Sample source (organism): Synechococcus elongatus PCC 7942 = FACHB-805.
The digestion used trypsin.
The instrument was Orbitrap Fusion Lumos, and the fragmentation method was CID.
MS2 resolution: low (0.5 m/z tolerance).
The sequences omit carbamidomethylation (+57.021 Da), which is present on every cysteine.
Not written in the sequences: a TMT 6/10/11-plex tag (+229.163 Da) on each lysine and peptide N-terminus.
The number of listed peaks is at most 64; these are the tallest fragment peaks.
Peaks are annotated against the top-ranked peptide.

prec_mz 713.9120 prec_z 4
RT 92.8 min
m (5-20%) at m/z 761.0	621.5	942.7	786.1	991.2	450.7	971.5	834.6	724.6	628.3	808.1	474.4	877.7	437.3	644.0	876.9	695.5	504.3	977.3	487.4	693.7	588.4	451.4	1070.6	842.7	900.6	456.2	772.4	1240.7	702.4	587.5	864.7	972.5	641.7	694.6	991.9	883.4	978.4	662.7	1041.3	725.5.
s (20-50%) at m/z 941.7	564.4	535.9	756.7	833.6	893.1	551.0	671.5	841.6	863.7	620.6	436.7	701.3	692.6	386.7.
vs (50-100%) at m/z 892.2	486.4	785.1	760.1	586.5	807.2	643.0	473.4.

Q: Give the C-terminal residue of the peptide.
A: Residue: lysine (K).

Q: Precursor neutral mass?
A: The m/z less the proton mass (1.00728), all multiplied by 4, is 2851.619 Da.

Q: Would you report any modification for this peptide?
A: Modifications to report: none.

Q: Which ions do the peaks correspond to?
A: 436.7: y5(2+), 504.3: y2, 551.0: y7(2+), 586.5: y8(2+), 588.4: b4, 628.3: y15(3+), 643.0: y9(2+), 662.7: b12-H2O(2+), 671.5: b12(2+), 692.6: y10(2+), 701.3: b5, 702.4: b5 iso1, 756.7: y11(2+), 772.4: b6, 785.1: b14(2+), 807.2: y12(2+), 841.6: b15(2+) or y22(3+), 863.7: y13(2+), 876.9: b16(2+), 892.2: y14(2+), 900.6: b7, 941.7: y15(2+) or b17(2+), 971.5: y6 or b8, 977.3: y16(2+), 991.2: b18(2+), 1041.3: y17(2+), 1070.6: b9, 1240.7: b11

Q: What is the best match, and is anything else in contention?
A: TADAIAQAVGITQVLAEVRPDQK
Assignment confidence: almost certain
Other possibilities: n/a

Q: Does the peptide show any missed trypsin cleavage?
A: Zero.

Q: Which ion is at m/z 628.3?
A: For m/z 628.3, the assignment is y15(3+): the last 15 residues (VGITQVLAEVRPDQK), charge 3+.

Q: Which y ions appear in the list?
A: y2, y5, y7, y8, y9, y10, y11, y12, y13, y14, y15, y16 and y17.